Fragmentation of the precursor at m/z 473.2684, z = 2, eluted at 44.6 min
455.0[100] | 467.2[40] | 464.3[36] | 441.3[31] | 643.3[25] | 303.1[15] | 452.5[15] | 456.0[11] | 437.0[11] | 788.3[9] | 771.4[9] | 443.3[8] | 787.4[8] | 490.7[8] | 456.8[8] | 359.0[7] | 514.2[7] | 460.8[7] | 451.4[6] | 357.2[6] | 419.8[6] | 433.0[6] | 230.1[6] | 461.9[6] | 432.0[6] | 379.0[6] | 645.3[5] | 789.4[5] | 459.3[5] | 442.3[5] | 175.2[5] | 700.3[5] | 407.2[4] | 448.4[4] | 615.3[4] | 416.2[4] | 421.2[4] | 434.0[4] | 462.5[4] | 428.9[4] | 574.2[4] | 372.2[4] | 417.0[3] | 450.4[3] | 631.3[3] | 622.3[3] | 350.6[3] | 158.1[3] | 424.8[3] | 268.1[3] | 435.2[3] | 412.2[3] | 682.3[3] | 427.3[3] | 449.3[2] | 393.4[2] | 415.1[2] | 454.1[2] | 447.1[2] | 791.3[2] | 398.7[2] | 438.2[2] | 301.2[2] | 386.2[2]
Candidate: (tmt)-AAAAEGAR
Assignment confidence: almost certain
Molecular formula: C36[13C]4H69N12[15N]O13 | Theoretical neutral mass: 944.5242 Da | Precursor error: -2.1 ppm | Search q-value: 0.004 | Protein: Mannosyl-oligosaccharide glucosidase (Mogs, O88941) | Position in protein: 10-17 | Measured neutral mass: 944.522 Da | Residues the ladder does not order: none
Explained peaks:
* 175.2 = y1
* 301.2 = b1
* 303.1 = y3
* 372.2 = b2
* 443.3 = b3
* 464.3 = precursor-18(2+)
* 514.2 = b4
* 574.2 = y6
* 643.3 = b5
* 645.3 = y7
* 682.3 = b6-18
* 700.3 = b6
* 771.4 = b7

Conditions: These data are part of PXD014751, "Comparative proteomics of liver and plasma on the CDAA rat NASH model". The sample analysed here came from Rattus norvegicus. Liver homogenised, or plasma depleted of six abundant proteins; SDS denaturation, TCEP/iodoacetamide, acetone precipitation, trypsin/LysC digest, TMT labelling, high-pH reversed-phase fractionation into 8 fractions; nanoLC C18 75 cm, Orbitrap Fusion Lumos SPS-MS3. Sample details: strain: Han Wistar (RjHan:WI); time: 12 weeks on diet; diet: CDAA and CSAA animals mixed in one TMT plex. Digestion of the proteins employed trypsin. MS2 spectra: CID, acquired on Orbitrap Fusion Lumos. Fragments were measured at unit resolution, so match them within 0.5 m/z.